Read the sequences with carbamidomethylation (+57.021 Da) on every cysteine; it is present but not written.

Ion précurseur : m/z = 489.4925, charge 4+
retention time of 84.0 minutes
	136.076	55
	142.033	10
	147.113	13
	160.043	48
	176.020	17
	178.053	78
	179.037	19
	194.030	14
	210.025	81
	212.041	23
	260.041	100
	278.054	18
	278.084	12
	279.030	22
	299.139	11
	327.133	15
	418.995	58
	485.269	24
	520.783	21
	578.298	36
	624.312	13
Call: YYCTVIDAPGHRDFIK [90%]
Mods: only the fixed ones
Elemental formula: C89H131N23O25S
Calculated mass: 1953.9407 Da
Precursor error: +0.1 ppm
Bonds covered: 5 of 15
Observed mass: 1953.941 Da
Order taken from the database: C3-I6, P9-I15
Annotation:
	136.076	55 immonium Y
	142.033	10 ?
	147.113	13 y1
	160.043	48 ?
	176.020	17 ?
	178.053	78 ?
	179.037	19 ?
	194.030	14 ?
	210.025	81 ?
	212.041	23 ?
	260.041	100 ?
	278.054	18 ?
	278.084	12 ?
	279.030	22 ?
	299.139	11 a2
	327.133	15 b2
	418.995	58 ?
	485.269	24 y8++
	520.783	21 y9++
	578.298	36 y10++
	624.312	13 ?

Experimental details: Organism of origin: Arabidopsis thaliana. The study asks which proteins associate with the BPM substrate adaptors of CUL3-based E3 ubiquitin ligases that regulate the jasmonate transcription factors MYC2, MYC3 and MYC4. GFP-BPM6 complexes were immunoprecipitated from transgenic Arabidopsis seedlings with anti-GFP beads, with anti-HA beads as negative controls, in biological duplicates each split into three affinity purification replicates. Conditions of this sample: material: seedlings; genotype: 35S:GFP-BPM6 overexpression; extract: co-immunoprecipitation. Proteolysis was carried out with trypsin. Instrument = Q Exactive.